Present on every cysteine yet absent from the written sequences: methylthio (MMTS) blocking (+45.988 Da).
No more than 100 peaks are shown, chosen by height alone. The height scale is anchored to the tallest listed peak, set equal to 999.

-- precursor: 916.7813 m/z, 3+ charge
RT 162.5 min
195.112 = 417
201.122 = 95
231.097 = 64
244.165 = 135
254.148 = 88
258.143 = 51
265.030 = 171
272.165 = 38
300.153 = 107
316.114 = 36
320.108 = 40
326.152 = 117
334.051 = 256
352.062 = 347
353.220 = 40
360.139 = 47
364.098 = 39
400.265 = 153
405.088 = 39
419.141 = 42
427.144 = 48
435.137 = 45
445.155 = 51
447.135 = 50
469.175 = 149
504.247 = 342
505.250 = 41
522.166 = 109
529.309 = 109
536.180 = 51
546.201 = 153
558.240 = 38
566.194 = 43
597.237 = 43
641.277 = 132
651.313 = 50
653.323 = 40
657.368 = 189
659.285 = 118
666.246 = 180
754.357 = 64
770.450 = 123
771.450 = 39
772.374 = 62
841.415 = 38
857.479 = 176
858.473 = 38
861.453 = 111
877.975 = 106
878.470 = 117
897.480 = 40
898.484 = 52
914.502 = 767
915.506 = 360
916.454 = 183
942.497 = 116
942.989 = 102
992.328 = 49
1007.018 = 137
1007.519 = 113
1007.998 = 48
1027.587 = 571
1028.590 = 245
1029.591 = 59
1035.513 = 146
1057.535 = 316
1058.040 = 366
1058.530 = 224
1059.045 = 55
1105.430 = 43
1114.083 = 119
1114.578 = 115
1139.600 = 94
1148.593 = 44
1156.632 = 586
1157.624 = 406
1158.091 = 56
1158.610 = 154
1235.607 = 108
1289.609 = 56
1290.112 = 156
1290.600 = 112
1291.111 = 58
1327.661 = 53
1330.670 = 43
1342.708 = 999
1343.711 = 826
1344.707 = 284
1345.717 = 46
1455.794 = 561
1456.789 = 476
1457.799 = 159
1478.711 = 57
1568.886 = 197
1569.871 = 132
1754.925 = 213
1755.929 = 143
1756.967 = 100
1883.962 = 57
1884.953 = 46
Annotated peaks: {"244.17": "y2", "400.27": "y3", "529.31": "y4", "657.37": "y5", "770.45": "y6", "857.48": "y7", "914.50": "y8", "1027.59": "y9", "1156.63": "y10", "1342.71": "y11", "1455.79": "y12", "1568.89": "y13", "1754.93": "y15", "877.98": "y15^2", "1883.96": "y16", "942.50": "y16^2", "1007.02": "y17^2", "1057.54": "y18^2", "1114.08": "y19^2", "1289.61": "y22^2", "320.11": "b3", "435.14": "b4", "522.17": "b5", "897.48": "y8-NH3", "1139.60": "y10-NH3", "1148.59": "y20-H2O^2", "201.12": "int(SL)", "231.10": "int(TE)", "258.14": "int(LGS)", "265.03": "int(CD)", "300.15": "int(GEI)", "316.11": "int(EEG)", "334.05": "int(CDS-H2O)", "352.06": "int(CDS)", "360.14": "int(TEE)", "364.10": "int(VCD)", "445.16": "int(EEGE)", "771.45": "y6+i", "878.47": "y15^2+i", "915.51": "y8+i", "1007.52": "y17^2+i", "1028.59": "y9+i", "1029.59": "y9+2i", "1058.04": "y18^2+i", "1114.58": "y19^2+i", "1290.11": "y22^2+i", "1343.71": "y11+i", "1344.71": "y11+2i", "1345.72": "y11+3i", "1456.79": "y12+i", "1457.80": "y12+2i", "1755.93": "y15+i", "1884.95": "y16+i"}
Top candidate: AVCDSLTEEGEIIWELGSLQERPK
Chance of being right: 99%
PTMs: only the fixed ones; Elemental formula: C118H190N30O41S2; Matched intensity: 70%; Cleavages seen: 20 of 23; Protein: Bifunctional purine biosynthetic protein ADE5,7 (ADE57, P07244); Species: Saccharomyces cerevisiae; Precursor neutral mass: 2747.322 Da

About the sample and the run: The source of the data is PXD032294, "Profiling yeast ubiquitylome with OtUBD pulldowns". The sample under study is from Saccharomyces cerevisiae. Conditions of this sample: material: whole cell lysate, affinity pulldown eluate; medium: YPD; time: mid-exponential phase. The proteins had been digested by trypsin. Which instrument? Q Exactive.